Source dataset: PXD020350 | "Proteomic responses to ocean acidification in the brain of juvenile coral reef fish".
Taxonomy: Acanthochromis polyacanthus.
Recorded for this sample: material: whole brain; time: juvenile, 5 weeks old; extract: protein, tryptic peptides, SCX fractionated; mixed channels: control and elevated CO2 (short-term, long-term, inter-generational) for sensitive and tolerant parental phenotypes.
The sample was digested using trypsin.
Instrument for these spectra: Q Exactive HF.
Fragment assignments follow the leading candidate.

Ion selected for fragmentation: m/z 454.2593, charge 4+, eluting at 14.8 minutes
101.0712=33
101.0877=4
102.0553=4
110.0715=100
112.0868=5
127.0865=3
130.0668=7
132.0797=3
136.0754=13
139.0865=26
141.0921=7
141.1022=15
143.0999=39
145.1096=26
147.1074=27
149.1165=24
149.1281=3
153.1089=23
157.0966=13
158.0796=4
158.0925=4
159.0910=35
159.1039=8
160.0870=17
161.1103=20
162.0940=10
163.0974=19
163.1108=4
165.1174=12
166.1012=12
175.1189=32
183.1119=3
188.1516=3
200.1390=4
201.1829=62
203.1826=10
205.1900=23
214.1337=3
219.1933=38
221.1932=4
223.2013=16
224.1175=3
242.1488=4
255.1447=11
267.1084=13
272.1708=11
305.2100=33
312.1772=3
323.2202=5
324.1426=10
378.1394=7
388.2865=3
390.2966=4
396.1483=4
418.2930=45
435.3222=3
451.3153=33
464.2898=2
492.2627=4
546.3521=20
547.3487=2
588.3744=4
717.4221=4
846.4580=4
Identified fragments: 451.3153 y1 +K[+304.2054] | 588.3744 y2 +H | 717.4221 y3 +E | 846.4580 y4 +E | 492.2627 y5^2 +H | 418.2930 b1 +[+304.2054]-I | 546.3521 b2 +Q | 390.2966 a1 | 378.1394 internal HEE-H2O | 396.1483 internal HEE | 101.0712 Q immonium | 102.0553 E immonium | 110.0715 H immonium | 159.0910 W immonium | 305.2100 tag ion
Sequence: [+304.2054]-IQVWHEEHK[+304.2054] - 99%
Modifications: an iTRAQ 8-plex tag on the N-terminus and an iTRAQ 8-plex tag on K9; Chemical formula: C69[13C]14H128N22[15N]2O21; Calculated monoisotopic mass: 1813.0096 Da; Intensity explained: 35%; Backbone bonds with an ion: 7 of 8; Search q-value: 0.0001; Protein: Moesin a (A0A3Q1E9R6); Position in protein: 172-180; Measured neutral mass: 1813.008 Da; Order not fixed by the main ion series: V3-W4